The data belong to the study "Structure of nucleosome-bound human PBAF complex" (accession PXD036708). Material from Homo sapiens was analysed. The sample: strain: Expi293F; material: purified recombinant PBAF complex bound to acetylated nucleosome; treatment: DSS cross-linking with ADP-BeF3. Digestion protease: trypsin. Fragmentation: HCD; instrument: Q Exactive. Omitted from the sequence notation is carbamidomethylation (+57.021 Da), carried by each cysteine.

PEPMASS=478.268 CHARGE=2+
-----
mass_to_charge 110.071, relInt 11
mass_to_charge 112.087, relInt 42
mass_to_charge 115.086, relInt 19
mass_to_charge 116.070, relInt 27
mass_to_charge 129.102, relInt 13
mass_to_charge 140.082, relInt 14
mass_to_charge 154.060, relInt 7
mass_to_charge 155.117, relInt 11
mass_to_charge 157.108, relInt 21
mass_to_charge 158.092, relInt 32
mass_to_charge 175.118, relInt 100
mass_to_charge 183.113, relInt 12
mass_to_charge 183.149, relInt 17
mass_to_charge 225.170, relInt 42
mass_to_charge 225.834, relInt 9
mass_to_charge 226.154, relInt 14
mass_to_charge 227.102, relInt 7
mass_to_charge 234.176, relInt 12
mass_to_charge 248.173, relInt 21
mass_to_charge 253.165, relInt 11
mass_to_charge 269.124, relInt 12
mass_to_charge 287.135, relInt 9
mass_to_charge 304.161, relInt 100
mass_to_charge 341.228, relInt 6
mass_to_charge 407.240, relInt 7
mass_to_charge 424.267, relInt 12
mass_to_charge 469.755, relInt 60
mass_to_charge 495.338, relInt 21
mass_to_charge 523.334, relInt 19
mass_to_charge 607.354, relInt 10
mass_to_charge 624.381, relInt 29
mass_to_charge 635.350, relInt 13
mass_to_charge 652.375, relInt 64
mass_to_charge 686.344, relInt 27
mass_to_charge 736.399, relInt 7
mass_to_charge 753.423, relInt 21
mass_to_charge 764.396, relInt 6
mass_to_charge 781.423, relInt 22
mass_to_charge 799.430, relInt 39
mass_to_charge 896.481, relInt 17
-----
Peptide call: RLAT(-18.01)VEER
Confidence in the match: 0.90
Modifications: dehydration on T4
Theoretical neutral mass: 954.5247 Da
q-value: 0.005
Protein's organism: Homo sapiens
Neutral mass: 954.521 Da
Residues whose order the peaks leave open: none
Fragment ions:
-----
mass_to_charge 110.071, relInt 11, id unknown
mass_to_charge 112.087, relInt 42, id imm R-NH3
mass_to_charge 115.086, relInt 19, id unknown
mass_to_charge 116.070, relInt 27, id unknown
mass_to_charge 129.102, relInt 13, id unknown
mass_to_charge 140.082, relInt 14, id unknown
mass_to_charge 154.060, relInt 7, id unknown
mass_to_charge 155.117, relInt 11, id internal T(-18.01)V-CO
mass_to_charge 157.108, relInt 21, id y1-H2O
mass_to_charge 158.092, relInt 32, id y1-NH3
mass_to_charge 175.118, relInt 100, id y1
mass_to_charge 183.113, relInt 12, id internal T(-18.01)V
mass_to_charge 183.149, relInt 17, id unknown
mass_to_charge 225.170, relInt 42, id unknown
mass_to_charge 225.834, relInt 9, id unknown
mass_to_charge 226.154, relInt 14, id unknown
mass_to_charge 227.102, relInt 7, id unknown
mass_to_charge 234.176, relInt 12, id unknown
mass_to_charge 248.173, relInt 21, id unknown
mass_to_charge 253.165, relInt 11, id b2-NH3
mass_to_charge 269.124, relInt 12, id unknown
mass_to_charge 287.135, relInt 9, id y2-NH3
mass_to_charge 304.161, relInt 100, id y2
mass_to_charge 341.228, relInt 6, id b3
mass_to_charge 407.240, relInt 7, id b4-NH3
mass_to_charge 424.267, relInt 12, id b4
mass_to_charge 469.755, relInt 60, id parent-NH3++
mass_to_charge 495.338, relInt 21, id a5
mass_to_charge 523.334, relInt 19, id b5
mass_to_charge 607.354, relInt 10, id unknown
mass_to_charge 624.381, relInt 29, id a6
mass_to_charge 635.350, relInt 13, id b6-NH3
mass_to_charge 652.375, relInt 64, id b6
mass_to_charge 686.344, relInt 27, id y6
mass_to_charge 736.399, relInt 7, id unknown
mass_to_charge 753.423, relInt 21, id a7
mass_to_charge 764.396, relInt 6, id b7-NH3
mass_to_charge 781.423, relInt 22, id b7
mass_to_charge 799.430, relInt 39, id y7
mass_to_charge 896.481, relInt 17, id unknown
-----